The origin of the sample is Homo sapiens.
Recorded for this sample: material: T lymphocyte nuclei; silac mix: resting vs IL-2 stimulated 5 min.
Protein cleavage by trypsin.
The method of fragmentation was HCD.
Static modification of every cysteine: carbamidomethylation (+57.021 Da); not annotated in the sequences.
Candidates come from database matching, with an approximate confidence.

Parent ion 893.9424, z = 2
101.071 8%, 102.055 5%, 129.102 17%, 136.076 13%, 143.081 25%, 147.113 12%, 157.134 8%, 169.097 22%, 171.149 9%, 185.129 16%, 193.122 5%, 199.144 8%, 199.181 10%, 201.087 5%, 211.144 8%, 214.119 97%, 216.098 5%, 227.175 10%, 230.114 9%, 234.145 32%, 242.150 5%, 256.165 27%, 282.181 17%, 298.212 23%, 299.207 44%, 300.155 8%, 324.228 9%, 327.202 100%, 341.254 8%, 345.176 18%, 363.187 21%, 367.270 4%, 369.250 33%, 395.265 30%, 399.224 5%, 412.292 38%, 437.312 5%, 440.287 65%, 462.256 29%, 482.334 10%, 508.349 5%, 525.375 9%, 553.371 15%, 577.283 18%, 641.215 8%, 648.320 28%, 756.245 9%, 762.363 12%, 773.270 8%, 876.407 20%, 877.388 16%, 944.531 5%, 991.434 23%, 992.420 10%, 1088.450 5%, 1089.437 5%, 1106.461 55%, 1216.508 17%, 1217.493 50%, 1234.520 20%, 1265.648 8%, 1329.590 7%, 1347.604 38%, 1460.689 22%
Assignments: 101.071 = imm Q, 102.055 = imm E, 129.102 = y1-H2O, 143.081 = b2, 147.113 = y1, 157.134 = int. AL-CO, 185.129 = int. AL, 199.181 = int. LL-CO, 214.119 = b3, 227.175 = int. LL, 234.145 = y2, 242.150 = int. LQ, 256.165 = int. AAL, 298.212 = int. ALL, 299.207 = a4, 327.202 = b4, 345.176 = y3-H2O, 363.187 = y3, 369.250 = int. AALL, 412.292 = a5, 440.287 = b5, 462.256 = y4, 525.375 = a6, 553.371 = b6, 577.283 = y5, 648.320 = y6, 762.363 = y7, 876.407 = y8, 991.434 = y9, 1088.450 = y10-H2O, 1089.437 = y10-NH3, 1106.461 = y10, 1216.508 = y11-H2O, 1217.493 = y11-NH3, 1234.520 = y11, 1329.590 = y12-H2O, 1347.604 = y12, 1460.689 = y13
Top hit: AAALLLQN[Deamidated]DNNADVESK (prob. 0.55) / AAALLLQNDN[Deamidated]NADVESK (prob. 0.40)
Taxon: Homo sapiens | Precursor neutral mass: 1785.870 Da